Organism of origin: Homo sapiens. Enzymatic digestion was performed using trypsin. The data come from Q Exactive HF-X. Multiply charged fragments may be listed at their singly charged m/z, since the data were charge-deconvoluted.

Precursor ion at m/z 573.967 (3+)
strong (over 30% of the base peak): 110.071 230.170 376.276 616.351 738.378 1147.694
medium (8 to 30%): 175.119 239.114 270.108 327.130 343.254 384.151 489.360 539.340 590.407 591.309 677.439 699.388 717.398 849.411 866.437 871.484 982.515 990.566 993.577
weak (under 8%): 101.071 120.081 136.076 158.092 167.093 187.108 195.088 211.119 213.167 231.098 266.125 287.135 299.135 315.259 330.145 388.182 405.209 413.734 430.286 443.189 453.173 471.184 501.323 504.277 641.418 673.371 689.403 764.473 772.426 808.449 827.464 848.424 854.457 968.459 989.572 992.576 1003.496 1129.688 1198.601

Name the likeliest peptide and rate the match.
* [+229.1629]-ISADTHQFSVTER: 0.99

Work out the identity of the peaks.
101.071 → immonium Q
110.071 → immonium H
120.081 → immonium F
158.092 → y1-NH3
175.119 → y1
187.108 → int. SV
211.119 → int. TH-CO
230.170 → tag ion
231.098 → int. TE
239.114 → int. TH
266.125 → int. HQ
287.135 → y2-NH3
315.259 → a1
343.254 → b1
388.182 → y3-NH3
405.209 → y3
430.286 → b2
501.323 → b3
504.277 → y4
591.309 → y5
616.351 → b4
689.403 → a5
699.388 → b5-H2O
717.398 → b5
738.378 → y6
848.424 → y7-H2O
849.411 → y7-NH3
854.457 → b6
866.437 → y7
982.515 → b7
1003.496 → y8
1198.601 → b9-H2O

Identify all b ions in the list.
b1, b2, b3, b4, b5, b6 and b7.

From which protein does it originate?
Endoplasmic reticulum-Golgi intermediate compartment protein 2 (ERGIC2, Q96RQ1), residues 263 to 275.